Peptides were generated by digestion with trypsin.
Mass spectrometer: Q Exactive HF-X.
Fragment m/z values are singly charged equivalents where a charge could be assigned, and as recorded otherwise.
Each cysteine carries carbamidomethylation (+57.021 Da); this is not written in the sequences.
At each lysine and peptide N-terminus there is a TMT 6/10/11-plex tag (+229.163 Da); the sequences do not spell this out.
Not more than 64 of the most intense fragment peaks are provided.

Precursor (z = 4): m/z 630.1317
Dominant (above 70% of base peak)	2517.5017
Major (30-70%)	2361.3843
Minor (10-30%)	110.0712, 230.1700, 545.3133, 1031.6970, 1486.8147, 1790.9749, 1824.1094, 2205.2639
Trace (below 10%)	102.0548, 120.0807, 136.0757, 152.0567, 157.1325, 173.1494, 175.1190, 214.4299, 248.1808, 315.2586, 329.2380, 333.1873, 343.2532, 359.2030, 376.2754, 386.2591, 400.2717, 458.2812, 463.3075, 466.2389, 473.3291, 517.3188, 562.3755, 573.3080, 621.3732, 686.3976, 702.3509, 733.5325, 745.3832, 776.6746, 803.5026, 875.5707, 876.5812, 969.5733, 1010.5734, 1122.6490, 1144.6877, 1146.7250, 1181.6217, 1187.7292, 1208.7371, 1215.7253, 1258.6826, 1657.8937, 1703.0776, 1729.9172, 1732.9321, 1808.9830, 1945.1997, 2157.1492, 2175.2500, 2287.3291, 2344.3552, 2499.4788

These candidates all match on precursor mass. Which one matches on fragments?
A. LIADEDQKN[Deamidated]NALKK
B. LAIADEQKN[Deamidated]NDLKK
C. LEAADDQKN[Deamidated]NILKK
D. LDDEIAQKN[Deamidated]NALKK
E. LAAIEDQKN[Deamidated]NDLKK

Chosen: D (LDDEIAQKN[Deamidated]NALKK).

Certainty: confident, 98%
Assigned peaks: 2517.5017 precursor, 230.1700 tag ion, 1031.6970 y5, 1486.8147 b9, 545.3133 a3, 376.2754 y1, 458.2812 b2, 573.3080 b3, 1146.7250 y6, 343.2532 b1, 702.3509 b4, 686.3976 b8++, 1945.1997 y11, 733.5325 y2, 2175.2500 y13, 1703.0776 y9, 102.0548 imm E, 315.2586 a1